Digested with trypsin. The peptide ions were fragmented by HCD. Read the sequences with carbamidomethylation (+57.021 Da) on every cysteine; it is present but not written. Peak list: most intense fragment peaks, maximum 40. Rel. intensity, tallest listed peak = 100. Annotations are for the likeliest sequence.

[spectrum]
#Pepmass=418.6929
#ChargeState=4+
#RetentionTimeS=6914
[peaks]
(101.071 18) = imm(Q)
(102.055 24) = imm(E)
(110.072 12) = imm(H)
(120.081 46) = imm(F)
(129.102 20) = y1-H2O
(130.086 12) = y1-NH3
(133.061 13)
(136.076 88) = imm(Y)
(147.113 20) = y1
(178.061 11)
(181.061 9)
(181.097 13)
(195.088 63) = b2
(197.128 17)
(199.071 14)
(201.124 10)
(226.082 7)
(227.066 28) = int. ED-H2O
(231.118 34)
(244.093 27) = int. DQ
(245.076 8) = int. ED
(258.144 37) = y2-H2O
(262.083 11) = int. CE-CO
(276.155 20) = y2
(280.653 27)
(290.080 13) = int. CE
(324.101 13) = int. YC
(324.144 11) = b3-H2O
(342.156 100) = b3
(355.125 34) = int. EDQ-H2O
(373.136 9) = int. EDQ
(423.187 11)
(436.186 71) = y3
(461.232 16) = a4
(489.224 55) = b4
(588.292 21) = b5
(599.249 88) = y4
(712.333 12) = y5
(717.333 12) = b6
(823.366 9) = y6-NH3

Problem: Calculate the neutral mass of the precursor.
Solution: (m/z − 1.00728) × 4 = 1670.742 Da.

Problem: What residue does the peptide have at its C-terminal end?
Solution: That is lysine (K).

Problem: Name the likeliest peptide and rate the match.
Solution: {"GHFFVEDQIYCEK": "very high"}

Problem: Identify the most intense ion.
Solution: That's b3 at m/z 342.156, in other words the first 3 residues (GHF), charge 1+.

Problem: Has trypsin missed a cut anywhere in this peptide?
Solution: Missed sites: 0.